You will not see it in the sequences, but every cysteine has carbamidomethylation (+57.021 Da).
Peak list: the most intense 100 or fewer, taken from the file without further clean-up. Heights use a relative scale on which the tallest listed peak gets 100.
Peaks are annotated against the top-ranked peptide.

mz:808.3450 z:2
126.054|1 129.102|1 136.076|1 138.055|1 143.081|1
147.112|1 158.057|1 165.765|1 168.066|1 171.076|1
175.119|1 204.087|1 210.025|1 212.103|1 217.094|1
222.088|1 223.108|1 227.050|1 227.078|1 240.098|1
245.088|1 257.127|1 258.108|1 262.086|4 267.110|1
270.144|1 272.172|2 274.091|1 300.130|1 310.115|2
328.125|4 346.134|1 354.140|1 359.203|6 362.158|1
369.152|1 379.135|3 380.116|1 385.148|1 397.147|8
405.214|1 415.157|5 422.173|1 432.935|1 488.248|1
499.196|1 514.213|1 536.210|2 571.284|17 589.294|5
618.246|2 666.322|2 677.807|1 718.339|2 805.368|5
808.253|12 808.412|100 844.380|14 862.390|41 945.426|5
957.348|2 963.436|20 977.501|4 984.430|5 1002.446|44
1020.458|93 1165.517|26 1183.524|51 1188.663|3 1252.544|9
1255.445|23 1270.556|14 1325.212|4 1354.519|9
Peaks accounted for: [(136.076, "imm(Y)"), (158.057, "b2"), (175.119, "y1"), (217.094, "a3"), (227.078, "b3-H2O"), (245.088, "b3"), (272.172, "y2"), (328.125, "b4-H2O"), (346.134, "b4"), (359.203, "y3"), (415.157, "b5-H2O"), (488.248, "y4"), (571.284, "y5-H2O"), (589.294, "y5"), (718.339, "y6"), (805.368, "y7"), (844.380, "y8-H2O"), (862.390, "y8"), (945.426, "y9-H2O"), (963.436, "y9"), (1002.446, "y10-H2O"), (1020.458, "y10"), (1165.517, "y11-H2O"), (1183.524, "y11"), (1252.544, "y12-H2O"), (1270.556, "y12")]
ID: (carb)-GGSTSYGTGSETESPR (prob. 0.85); something unlisted (prob. 0.15)
Modified residues: carbamylation on the N-terminus; Chemical formula: C63H98N20O30; Calculated monoisotopic mass: 1614.6758 Da; Precursor error: -0.2 ppm; Protein match: Fibrinogen alpha chain (FGA, P02671); Location: 272-287; Taxon: Homo sapiens; Neutral mass: 1614.675 Da

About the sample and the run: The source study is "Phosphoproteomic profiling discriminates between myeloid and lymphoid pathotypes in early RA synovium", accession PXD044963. Source organism: Homo sapiens. Cleavage enzyme: trypsin. Mass spectrometer used: Q Exactive.